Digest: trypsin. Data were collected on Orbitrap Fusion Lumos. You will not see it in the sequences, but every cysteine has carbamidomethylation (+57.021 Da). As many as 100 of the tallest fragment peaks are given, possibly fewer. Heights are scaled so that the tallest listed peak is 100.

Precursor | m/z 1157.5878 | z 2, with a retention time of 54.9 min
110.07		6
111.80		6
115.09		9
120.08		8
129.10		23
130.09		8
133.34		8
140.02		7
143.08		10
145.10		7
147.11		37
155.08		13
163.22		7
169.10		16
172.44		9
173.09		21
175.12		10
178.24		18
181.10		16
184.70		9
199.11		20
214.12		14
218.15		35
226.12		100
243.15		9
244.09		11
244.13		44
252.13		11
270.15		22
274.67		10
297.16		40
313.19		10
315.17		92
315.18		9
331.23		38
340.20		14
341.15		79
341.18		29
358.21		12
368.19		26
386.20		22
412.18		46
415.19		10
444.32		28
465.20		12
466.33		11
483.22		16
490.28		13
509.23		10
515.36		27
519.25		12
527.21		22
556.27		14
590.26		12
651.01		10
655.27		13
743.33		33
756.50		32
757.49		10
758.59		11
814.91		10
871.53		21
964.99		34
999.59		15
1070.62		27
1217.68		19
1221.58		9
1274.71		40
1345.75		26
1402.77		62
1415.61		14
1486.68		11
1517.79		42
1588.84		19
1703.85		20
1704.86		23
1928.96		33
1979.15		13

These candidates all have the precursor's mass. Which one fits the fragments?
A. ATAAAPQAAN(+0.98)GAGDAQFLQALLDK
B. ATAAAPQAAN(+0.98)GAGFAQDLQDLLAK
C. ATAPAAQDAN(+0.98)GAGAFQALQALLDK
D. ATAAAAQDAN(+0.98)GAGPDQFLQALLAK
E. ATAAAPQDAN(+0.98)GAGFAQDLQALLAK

E, which is ATAAAPQDAN(+0.98)GAGFAQDLQALLAK.

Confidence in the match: 99%
Fragment ions:
* 147.11 = y1
* 218.15 = y2
* 331.23 = y3
* 444.32 = y4
* 515.36 = y5
* 756.50 = y7
* 871.53 = y8
* 999.59 = y9
* 1070.62 = y10
* 1217.68 = y11
* 1274.71 = y12
* 1345.75 = y13
* 1402.77 = y14
* 1517.79 = y15
* 1588.84 = y16
* 1703.85 = y17
* 1928.96 = y19
* 964.99 = y19^2
* 173.09 = b2
* 244.13 = b3
* 315.17 = b4
* 386.20 = b5
* 129.10 = y1-H2O
* 130.09 = y1-NH3
* 155.08 = b2-H2O
* 226.12 = b3-H2O
* 297.16 = b4-H2O
* 368.19 = b5-H2O
* 145.10 = a2
* 358.21 = a5
* 115.09 = internal AA-CO
* 143.08 = internal AA
* 169.10 = internal AP
* 214.12 = internal AAA
* 244.09 = internal QD
* 313.19 = internal LQA
* 341.15 = internal PQD
* 412.18 = internal APQD
* 527.21 = internal PQDAN(+0.98)
* 120.08 = immonium F
* 1704.86 = y17+i